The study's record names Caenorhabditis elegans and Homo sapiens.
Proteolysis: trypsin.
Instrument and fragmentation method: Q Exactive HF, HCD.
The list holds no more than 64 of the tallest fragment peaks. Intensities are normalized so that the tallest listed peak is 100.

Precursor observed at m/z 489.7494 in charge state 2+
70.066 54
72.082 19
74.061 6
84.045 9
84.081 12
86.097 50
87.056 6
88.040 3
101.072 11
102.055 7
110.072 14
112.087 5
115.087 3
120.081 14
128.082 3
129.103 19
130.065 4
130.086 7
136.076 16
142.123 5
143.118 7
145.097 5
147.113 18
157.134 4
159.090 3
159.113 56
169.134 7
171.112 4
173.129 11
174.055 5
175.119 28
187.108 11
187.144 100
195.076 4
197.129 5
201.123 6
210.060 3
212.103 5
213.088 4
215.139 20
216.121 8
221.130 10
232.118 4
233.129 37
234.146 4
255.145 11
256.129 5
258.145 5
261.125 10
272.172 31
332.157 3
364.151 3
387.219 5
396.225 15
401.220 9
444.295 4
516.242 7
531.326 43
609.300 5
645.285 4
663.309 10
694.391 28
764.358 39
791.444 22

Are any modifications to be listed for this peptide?
No, there is none to report.

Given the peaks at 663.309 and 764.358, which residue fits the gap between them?
The gap is 101.049, which matches threonine (T), residue mass 101.048.

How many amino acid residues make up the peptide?
8 residues long.

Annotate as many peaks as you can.
175.119 = y1+, 272.172 = y2+, 516.242 = y4+, 663.309 = y5+, 332.157 = y5++, 764.358 = y6+, 215.139 = b2+, 255.145 = y2-NH3+, 197.129 = b2-H2O+, 74.061 = a1+, 187.144 = a2+, 364.151 = internal TFD, 70.066 = immonium P, 84.045 = immonium E-H2O, 86.097 = immonium L/I, 88.040 = immonium D, 102.055 = immonium E, 112.087 = immonium R-NH3, 120.081 = immonium F

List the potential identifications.
TITFDEPR
Conf.: confident, 99%